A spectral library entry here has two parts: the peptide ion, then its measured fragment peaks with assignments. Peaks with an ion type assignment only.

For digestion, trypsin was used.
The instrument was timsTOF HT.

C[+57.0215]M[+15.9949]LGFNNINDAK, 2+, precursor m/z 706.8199
• 244.077 <33> "b(2)-CH4SO"
• 308.070 <149> "b(2)"
• 333.173 <31> "y(3)"
• 357.159 <88> "b(3)-CH4SO"
• 393.162 <53> "a(3)"
• 403.140 <40> "b(3)-H2O"
• 421.155 <193> "b(3)"
• 447.222 <223> "y(4)"
• 478.179 <58> "b(4)"
• 543.282 <35> "y(5)-NH3"
• 553.289 <45> "y(10)++"
• 560.305 <115> "y(5)"
• 597.254 <90> "a(5)"
• 625.247 <76> "b(5)"
• 674.351 <166> "y(6)"
• 674.822 <167> "prec-CH4SO++"
• 739.293 <42> "b(6)"
• 788.387 <236> "y(7)"
• 836.297 <34> "b(7)-NH3"
• 853.328 <67> "b(7)"
• 902.419 <37> "b(8)-CH4SO"
• 935.456 <164> "y(8)"
• 949.386 <53> "b(8)-NH3"
• 966.426 <61> "b(8)"
• 975.449 <40> "y(9)-NH3"
• 992.484 <592> "y(9)"
• 1105.563 <432> "y(10)"
• 1235.552 <28> "y(11)-NH3"
• 1252.609 <60> "y(11)"
• 1412.639 <999> "prec"
Chance of being right: 0.99